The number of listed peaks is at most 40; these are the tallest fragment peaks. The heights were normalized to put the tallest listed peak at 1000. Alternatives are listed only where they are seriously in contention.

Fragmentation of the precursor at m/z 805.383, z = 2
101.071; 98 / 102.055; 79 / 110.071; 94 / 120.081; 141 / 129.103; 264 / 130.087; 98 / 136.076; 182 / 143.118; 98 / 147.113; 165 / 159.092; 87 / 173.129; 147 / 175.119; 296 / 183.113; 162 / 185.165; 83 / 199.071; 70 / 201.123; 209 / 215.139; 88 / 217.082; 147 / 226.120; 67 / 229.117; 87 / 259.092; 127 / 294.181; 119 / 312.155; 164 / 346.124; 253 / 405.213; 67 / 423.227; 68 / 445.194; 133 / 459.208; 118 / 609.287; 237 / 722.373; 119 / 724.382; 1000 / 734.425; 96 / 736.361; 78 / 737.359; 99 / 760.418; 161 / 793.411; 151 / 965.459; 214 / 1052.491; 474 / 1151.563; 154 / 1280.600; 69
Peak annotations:
immonium E: 102.055
immonium F: 120.081
y1-H2O: 129.103
y1-NH3: 130.087
y1: 147.113
a2: 173.129
b2-H2O: 183.113
internal SQ(deam)-H2O: 199.071
b2: 201.123
internal SQ(deam): 217.082
internal EV: 229.117
internal Q(deam)E: 259.092
y2: 294.181
b3-H2O: 312.155
internal SQ(deam)E: 346.124
y3-H2O: 405.213
y3: 423.227
internal SQ(deam)EV: 445.194
b4: 459.208
y5: 609.287
y6: 722.373
y7: 793.411
y9: 965.459
y10: 1052.491
y11: 1151.563
y12: 1280.600
Plausible peptides: {"ISQ(deam)EVSGDALGEEFK": "toss-up, 50%", "LSQ(deam)EVSGDALGEEFK": "toss-up, 50%"}
The sequence fits with Ile and with Leu.
Observed mass: 1608.751 Da

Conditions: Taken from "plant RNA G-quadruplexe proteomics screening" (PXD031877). The sample was taken from Arabidopsis thaliana. Sample conditions: material: 7-day-old seedling lysate. Peptides were produced with trypsin as the protease. Recorded on Q Exactive HF-X.